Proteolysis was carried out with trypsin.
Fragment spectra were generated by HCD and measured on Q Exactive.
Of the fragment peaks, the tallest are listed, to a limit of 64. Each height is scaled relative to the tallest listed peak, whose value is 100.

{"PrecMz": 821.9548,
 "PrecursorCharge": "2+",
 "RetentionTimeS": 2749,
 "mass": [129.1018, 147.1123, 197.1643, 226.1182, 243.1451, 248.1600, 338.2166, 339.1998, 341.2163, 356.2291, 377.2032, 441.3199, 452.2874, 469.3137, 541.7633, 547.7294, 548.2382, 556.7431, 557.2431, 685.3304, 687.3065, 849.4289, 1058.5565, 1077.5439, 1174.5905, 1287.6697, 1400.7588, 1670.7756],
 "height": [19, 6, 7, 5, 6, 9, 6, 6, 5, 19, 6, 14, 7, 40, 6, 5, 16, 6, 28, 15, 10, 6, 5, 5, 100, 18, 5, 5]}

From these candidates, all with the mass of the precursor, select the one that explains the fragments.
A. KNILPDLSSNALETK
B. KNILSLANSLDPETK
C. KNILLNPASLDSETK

Answer: A
Totals of matched b and y ions: 11 for A, 9 for B and 9 for C.

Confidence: firm, 99%
Marked peaks: 1174.5905 -> y11, 469.3137 -> b4, 129.1018 -> y1-H2O, 356.2291 -> b3, 1287.6697 -> y12, 441.3199 -> a4, 248.1600 -> y2, 452.2874 -> b4-NH3, 849.4289 -> y8, 377.2032 -> y3, 339.1998 -> b3-NH3, 338.2166 -> b3-H2O, 147.1123 -> y1, 243.1451 -> b2, 1400.7588 -> y13, 1077.5439 -> y10, 226.1182 -> b2-NH3, 341.2163 -> int(NIL)